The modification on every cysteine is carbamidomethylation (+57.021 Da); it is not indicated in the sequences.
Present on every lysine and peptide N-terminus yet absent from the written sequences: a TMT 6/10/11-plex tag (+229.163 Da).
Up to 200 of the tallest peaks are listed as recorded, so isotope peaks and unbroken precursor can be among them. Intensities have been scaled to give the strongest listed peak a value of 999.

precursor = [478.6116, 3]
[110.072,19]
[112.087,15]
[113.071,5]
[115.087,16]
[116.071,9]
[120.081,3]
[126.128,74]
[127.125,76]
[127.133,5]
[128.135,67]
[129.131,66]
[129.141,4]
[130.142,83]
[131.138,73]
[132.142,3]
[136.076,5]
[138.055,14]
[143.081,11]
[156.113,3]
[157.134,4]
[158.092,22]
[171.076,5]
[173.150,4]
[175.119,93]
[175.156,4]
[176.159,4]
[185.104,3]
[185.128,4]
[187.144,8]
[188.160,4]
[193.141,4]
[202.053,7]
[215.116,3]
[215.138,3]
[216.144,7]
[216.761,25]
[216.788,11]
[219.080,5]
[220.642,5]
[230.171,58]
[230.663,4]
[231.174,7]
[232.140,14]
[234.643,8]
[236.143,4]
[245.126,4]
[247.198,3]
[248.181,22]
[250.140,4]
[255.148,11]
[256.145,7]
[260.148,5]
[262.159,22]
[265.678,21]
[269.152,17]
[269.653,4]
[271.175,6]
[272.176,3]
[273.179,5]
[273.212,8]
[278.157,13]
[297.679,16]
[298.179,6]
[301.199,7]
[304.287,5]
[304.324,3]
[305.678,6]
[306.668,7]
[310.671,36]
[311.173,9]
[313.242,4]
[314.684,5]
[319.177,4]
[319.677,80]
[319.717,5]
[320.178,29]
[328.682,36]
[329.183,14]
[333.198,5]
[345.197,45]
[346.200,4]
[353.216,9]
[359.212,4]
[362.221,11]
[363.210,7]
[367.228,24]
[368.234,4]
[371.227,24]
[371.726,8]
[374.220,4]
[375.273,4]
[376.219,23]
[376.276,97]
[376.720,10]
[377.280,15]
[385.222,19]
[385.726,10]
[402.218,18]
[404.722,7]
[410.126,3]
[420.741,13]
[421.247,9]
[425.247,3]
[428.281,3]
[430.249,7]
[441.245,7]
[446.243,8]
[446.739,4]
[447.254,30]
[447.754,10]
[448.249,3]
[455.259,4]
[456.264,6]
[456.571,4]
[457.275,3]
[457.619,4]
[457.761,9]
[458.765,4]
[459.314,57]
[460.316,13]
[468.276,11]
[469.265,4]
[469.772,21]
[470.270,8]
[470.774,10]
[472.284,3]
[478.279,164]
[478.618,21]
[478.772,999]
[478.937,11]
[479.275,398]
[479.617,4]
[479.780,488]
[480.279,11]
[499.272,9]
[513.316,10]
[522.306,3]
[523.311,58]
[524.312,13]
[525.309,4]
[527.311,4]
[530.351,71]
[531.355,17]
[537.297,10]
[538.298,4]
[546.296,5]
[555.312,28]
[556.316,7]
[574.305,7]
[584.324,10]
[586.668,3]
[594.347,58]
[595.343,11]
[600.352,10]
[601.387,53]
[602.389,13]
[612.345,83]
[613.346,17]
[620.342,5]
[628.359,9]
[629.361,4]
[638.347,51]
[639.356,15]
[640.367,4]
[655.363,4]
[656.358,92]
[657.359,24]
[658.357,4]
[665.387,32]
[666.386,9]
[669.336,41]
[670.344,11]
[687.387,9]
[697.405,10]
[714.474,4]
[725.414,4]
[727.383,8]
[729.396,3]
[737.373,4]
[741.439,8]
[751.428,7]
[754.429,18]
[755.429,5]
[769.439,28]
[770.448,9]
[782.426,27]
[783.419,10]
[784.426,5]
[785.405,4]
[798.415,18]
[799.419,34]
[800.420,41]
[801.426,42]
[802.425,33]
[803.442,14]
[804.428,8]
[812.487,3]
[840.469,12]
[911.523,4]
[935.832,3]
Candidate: HTSTLAAM[Oxidation]K (99%)
PTMs: oxidation on M8 | Formula: C56[13C]8H110N14[15N]2O18S | Precursor mass error: +1.1 ppm | Explained intensity: 35% | Bonds covered: 8 of 8 | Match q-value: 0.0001 | Precursor neutral mass: 1432.813 Da | Residues whose order the peaks leave open: none
What each peak is: [(110.072, "imm. H"), (126.128, "tag reporter"), (127.125, "tag reporter"), (127.133, "tag reporter"), (128.135, "tag reporter"), (129.131, "tag reporter"), (129.141, "tag reporter"), (130.142, "tag reporter"), (131.138, "tag reporter"), (132.142, "tag reporter+i"), (230.171, "intact tag"), (231.174, "intact tag+i"), (234.643, "b2^2"), (262.159, "y2^2"), (265.678, "y3-CH4SO^2"), (269.152, "b3-H2O^2"), (269.653, "b3-H2O^2+i"), (278.157, "b3^2"), (297.679, "y3^2"), (298.179, "y3^2+i"), (301.199, "y4-CH4SO^2"), (319.677, "b4-H2O^2"), (320.178, "b4-H2O^2+i"), (328.682, "b4^2"), (329.183, "b4^2+i"), (333.198, "y4^2"), (367.228, "b1"), (368.234, "b1+i"), (376.219, "b5-H2O^2"), (376.276, "y1"), (376.720, "b5-H2O^2+i"), (377.280, "y1+i"), (385.222, "b5^2"), (385.726, "b5^2+i"), (420.741, "b6^2"), (421.247, "b6^2+i"), (447.254, "b7-H2O^2"), (447.754, "b7-H2O^2+i"), (456.264, "b7^2"), (457.275, "precursor-CH4SO^3"), (459.314, "y2-CH4SO"), (460.316, "y2-CH4SO+i"), (468.276, "b2"), (523.311, "y2"), (524.312, "y2+i"), (527.311, "a3"), (530.351, "y3-CH4SO"), (531.355, "y3-CH4SO+i"), (537.297, "b3-H2O"), (538.298, "b3-H2O+i"), (555.312, "b3"), (556.316, "b3+i"), (594.347, "y3"), (601.387, "y4-CH4SO"), (602.389, "y4-CH4SO+i"), (628.359, "a4"), (629.361, "a4+i"), (638.347, "b4-H2O"), (639.356, "b4-H2O+i"), (656.358, "b4"), (657.359, "b4+i"), (658.357, "b4+2i"), (665.387, "y4"), (666.386, "y4+i"), (714.474, "y5-CH4SO"), (751.428, "b5-H2O"), (769.439, "b5"), (770.448, "b5+i"), (812.487, "a6"), (840.469, "b6"), (911.523, "b7")]

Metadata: The sample was obtained from Rattus norvegicus. The sample: material: adenohypophysis; multiplexed conditions: negative control and GnRH (gonadorelin) treated. Proteins were digested with trypsin. Tandem mass spectra were obtained on Q Exactive HF by means of HCD fragmentation.